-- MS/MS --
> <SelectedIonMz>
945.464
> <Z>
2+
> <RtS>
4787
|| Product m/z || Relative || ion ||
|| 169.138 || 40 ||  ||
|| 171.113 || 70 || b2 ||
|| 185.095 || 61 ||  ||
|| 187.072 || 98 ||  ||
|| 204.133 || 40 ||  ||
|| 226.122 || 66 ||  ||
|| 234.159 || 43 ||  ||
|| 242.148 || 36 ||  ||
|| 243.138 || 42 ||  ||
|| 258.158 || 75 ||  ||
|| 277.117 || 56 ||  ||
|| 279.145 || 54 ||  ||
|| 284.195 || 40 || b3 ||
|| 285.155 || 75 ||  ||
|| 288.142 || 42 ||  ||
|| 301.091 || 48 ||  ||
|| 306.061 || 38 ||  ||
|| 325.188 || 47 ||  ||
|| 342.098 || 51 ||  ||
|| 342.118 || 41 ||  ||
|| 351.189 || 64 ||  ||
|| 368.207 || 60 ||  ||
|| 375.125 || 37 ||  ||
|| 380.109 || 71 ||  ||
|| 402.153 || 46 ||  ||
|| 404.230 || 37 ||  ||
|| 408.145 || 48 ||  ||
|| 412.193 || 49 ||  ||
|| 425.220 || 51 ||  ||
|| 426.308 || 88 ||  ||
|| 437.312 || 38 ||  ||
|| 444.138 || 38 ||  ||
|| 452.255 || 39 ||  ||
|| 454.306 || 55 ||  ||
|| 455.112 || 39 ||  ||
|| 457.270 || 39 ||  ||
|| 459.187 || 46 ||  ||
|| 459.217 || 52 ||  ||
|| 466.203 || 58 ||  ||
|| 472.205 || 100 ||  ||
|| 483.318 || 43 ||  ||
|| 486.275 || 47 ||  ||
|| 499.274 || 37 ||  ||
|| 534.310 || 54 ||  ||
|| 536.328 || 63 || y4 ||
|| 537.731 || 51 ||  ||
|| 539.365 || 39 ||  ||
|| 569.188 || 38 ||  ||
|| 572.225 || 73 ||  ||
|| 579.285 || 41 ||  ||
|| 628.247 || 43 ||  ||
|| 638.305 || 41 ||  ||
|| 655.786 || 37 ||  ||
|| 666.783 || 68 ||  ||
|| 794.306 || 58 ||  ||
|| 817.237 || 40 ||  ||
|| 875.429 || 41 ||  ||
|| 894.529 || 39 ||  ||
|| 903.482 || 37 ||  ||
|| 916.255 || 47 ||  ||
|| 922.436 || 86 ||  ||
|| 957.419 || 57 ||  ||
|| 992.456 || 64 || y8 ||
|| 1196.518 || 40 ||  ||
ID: GLLGTLNDNPEDDFTLR (good)
Chemical formula: C81H128N22O30
Calculated mass: 1888.9167 Da
Matched intensity: 7%
Bonds covered: 4 of 16
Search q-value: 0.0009
Neutral mass: 1888.913 Da

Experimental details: In terms of species, the sample is from Rattus norvegicus. Conditions of this sample: strain: Sprague-Dawley; material: liver tissue. The digest was prepared with trypsin. Data were collected on impact II.